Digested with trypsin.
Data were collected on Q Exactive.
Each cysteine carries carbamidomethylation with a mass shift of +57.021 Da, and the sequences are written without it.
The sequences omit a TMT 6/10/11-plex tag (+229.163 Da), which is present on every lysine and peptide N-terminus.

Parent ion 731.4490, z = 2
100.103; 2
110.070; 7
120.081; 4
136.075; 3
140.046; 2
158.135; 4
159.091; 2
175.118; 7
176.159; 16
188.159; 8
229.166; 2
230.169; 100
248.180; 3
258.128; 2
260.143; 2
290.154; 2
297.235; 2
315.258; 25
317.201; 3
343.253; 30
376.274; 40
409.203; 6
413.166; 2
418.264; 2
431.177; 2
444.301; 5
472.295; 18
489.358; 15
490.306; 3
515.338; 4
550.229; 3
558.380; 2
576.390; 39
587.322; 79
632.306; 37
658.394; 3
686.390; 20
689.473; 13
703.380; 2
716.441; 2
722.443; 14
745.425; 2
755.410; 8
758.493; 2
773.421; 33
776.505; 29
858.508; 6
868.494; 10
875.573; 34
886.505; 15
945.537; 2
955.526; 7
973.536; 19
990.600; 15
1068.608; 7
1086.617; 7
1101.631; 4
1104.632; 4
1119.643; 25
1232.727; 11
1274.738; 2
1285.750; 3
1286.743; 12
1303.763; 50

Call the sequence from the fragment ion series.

Precursor neutral mass is 1460.883 Da (m/z 731.4490, charge state 2+).

Take water plus a proton (19.018) as the start and read the y series from the C-terminus:
y1 376.274: +357.256 = K(+229.16)
y2 489.358: +113.084 = L/I
y3 576.390: +87.032 = S
y4 689.473: +113.083 = L/I
y5 776.505: +87.032 = S
y6 875.573: +99.068 = V
y7 990.600: +115.027 = tentatively D
y8 1119.643: +129.043 = E
Step from the last y ion to MH+: 342.25 = L/I with the terminal +229.16

b series, reading in from the N-terminus, initial value a proton (1.007):
b1 343.253: +342.246 = L/I with the terminal +229.16
b2 472.295: +129.042 = E
b3 587.322: +115.027 = tentatively D
b4 686.390: +99.068 = V
b5 773.421: +87.031 = S
b6 886.505: +113.084 = L/I
b7 973.536: +87.031 = S
b8 1086.617: +113.081 = L/I
MH+ - H2O - last b ion: 357.26 = K(+229.16)

Combined: LE[115.027 Da]VSLSLK. These steps give only the mass of each gap. Read L as L or I.

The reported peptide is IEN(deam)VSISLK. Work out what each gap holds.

115.027: N(deam), 115.027 by calculation
Peptide mass: 1460.886 Da (calculated).

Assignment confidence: 0.99
Marked peaks: 230.169 (cleaved tag); 315.258 (a1); 343.253 (b1); 376.274 (y1); 431.177 (internal EN(deam)VS); 444.301 (a2); 472.295 (b2); 489.358 (y2); 558.380 (y3-H2O); 576.390 (y3); 587.322 (b3); 658.394 (a4); 686.390 (b4); 689.473 (y4); 722.443 (p-H2O^2); 745.425 (a5); 755.410 (b5-H2O); 758.493 (y5-H2O); 773.421 (b5); 776.505 (y5); 858.508 (a6); 868.494 (b6-H2O); 875.573 (y6); 886.505 (b6); 945.537 (a7); 955.526 (b7-H2O); 973.536 (b7); 990.600 (y7); 1068.608 (b8-H2O); 1086.617 (b8); 1101.631 (y8-H2O); 1119.643 (y8)